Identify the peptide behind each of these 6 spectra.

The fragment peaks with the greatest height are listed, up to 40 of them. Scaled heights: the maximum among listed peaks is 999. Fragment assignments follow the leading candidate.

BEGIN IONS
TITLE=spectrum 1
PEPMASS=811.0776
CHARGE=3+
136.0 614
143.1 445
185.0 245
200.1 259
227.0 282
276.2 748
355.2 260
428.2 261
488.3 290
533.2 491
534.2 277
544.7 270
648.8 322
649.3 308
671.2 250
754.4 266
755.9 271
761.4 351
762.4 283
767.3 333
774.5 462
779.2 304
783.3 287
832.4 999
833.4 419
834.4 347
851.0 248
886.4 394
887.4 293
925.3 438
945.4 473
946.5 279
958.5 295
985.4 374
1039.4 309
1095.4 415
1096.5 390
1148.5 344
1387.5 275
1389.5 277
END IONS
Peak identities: 136.0: Imm-Y, 143.1: a2, 276.2: y2, 533.2: y4, 761.4: y6, 783.3: a7, 832.4: y7, 833.4: y7 M+1, 925.3: b8, 945.4: y8, 946.5: y8 M+1, 1095.4: b10, 1387.5: b12
Best hit: AVC(+57.02)ETLHNLGYEVLAIDKEEK
Conf.: good, 90%
Bonds covered: 8 of 20
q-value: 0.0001
Measured neutral mass: 2430.211 Da

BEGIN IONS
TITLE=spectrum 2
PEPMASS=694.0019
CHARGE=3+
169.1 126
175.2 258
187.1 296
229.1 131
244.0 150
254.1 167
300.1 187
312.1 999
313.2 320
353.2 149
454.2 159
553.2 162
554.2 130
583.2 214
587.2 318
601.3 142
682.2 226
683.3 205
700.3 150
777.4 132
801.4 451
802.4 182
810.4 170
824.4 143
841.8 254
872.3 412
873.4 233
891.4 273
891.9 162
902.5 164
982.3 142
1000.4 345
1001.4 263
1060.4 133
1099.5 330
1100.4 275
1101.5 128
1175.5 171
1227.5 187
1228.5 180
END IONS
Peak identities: 169.1: b2-H2O, 175.2: y1, 187.1: b2, 300.1: b3, 312.1: y2, 587.2: y4, 700.3: y5, 801.4: y6, 802.4: y6 M+1, 841.8: y14++, 872.3: y7, 873.4: y7 M+1, 891.4: y15++, 982.3: y8-H2O, 1000.4: y8, 1001.4: y8 M+1, 1099.5: y9, 1100.4: y9 M+1, 1227.5: y10, 1228.5: y10 M+1
Best hit: EGIVESTHQVQATIC(+57.02)DHR
Conf.: firm, 99%
Bonds covered: 12 of 17
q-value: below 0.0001
Measured neutral mass: 2078.984 Da

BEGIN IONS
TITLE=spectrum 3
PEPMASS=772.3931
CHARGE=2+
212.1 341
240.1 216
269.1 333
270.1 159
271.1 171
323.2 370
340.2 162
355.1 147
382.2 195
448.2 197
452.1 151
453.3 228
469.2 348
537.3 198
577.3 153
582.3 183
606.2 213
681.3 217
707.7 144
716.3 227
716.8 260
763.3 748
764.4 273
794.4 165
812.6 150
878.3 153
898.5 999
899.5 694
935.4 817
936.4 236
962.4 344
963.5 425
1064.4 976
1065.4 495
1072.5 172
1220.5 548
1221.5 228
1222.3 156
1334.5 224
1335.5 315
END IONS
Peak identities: 212.1: a2, 240.1: b2, 340.2: b6++, 452.1: b4-NH3, 469.2: b4, 582.3: b5, 716.8: y12++, 763.3: precursor-H2O++, 962.4: y8
Best hit: (-17.03)-QKNDLPLM(+15.99)ELTSR
Conf.: good, 90%
Bonds covered: 5 of 12
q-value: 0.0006
Measured neutral mass: 1542.772 Da

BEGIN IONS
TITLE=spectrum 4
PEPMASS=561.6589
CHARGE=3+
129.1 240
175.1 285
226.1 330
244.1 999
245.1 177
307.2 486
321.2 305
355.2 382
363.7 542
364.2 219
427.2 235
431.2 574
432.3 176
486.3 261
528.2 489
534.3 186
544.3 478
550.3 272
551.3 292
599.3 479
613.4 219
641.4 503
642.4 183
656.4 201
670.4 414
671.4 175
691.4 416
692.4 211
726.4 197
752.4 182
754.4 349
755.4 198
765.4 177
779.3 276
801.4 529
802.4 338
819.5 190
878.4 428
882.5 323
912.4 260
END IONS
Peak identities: 129.1: y1-H2O, 226.1: y2-H2O, 244.1: y2, 321.2: b5++, 486.3: y4, 528.2: b4, 534.3: b9-NH3++ or b9-H2O++, 599.3: y5, 613.4: a5, 641.4: b5, 642.4: b5 M+1, 656.4: b11++, 670.4: y6, 671.4: y6 M+1, 726.4: a6, 754.4: b6, 755.4: b6 M+1, 801.4: y7, 802.4: y7 M+1, 882.5: b7, 912.4: y8-NH3
Best hit: KRNEILQMALLEPK
Conf.: firm, 99%
Bonds covered: 9 of 13
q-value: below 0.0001
Measured neutral mass: 1681.955 Da

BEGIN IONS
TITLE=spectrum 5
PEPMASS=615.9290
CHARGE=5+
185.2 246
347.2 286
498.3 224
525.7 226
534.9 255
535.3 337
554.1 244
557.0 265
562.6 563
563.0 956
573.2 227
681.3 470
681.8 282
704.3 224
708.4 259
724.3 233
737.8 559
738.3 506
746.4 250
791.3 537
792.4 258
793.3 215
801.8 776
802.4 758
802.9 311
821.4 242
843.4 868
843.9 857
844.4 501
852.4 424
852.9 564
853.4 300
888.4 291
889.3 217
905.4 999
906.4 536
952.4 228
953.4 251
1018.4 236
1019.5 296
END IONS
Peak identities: 347.2: y3, 535.3: b14+++, 573.2: b10++ or y5-NH3, 681.3: b12++, 704.3: y6, 738.3: b13++, 791.3: y7, 792.4: y7 M+1, 802.4: b14++, 852.9: b15++, 888.4: y8-NH3, 905.4: y8, 906.4: y8 M+1, 1018.4: y9
Best hit: KIEISSHNVHTDLQTLQLINSNQDSLK
Conf.: good, 90%
Bonds covered: 9 of 26
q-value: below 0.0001
Measured neutral mass: 3074.609 Da

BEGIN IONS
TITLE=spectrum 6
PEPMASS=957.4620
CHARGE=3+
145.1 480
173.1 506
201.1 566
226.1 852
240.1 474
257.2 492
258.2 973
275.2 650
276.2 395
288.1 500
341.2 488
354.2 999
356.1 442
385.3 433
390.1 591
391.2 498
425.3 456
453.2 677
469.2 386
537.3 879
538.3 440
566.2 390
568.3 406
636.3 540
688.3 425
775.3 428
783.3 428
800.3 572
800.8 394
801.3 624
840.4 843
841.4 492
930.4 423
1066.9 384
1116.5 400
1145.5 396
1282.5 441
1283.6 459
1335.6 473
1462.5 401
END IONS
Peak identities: 145.1: a2, 173.1: b2, 257.2: y2-H2O, 275.2: y2, 288.1: b3, 385.3: b4, 390.1: y3, 537.3: y4, 636.3: y5, 783.3: y6, 800.3: y13++, 840.4: y7, 841.4: y7 M+1, 1462.5: y12
Best hit: TADPQQVIYAALHQDYSEGFVFDQK
Conf.: good, 90%
Bonds covered: 11 of 24
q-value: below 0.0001
Measured neutral mass: 2869.364 Da

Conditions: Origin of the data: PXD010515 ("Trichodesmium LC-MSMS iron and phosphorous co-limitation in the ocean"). Sample species: Trichodesmium erythraeum IMS101. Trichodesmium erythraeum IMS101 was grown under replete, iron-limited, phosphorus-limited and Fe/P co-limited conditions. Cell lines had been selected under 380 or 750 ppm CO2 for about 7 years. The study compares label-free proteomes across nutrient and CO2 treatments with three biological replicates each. Experimental condition: strain: IMS101. The peptides result from digestion with trypsin. The spectra were recorded on Orbitrap Fusion. Fragments were measured at unit resolution, so match them within 0.5 m/z.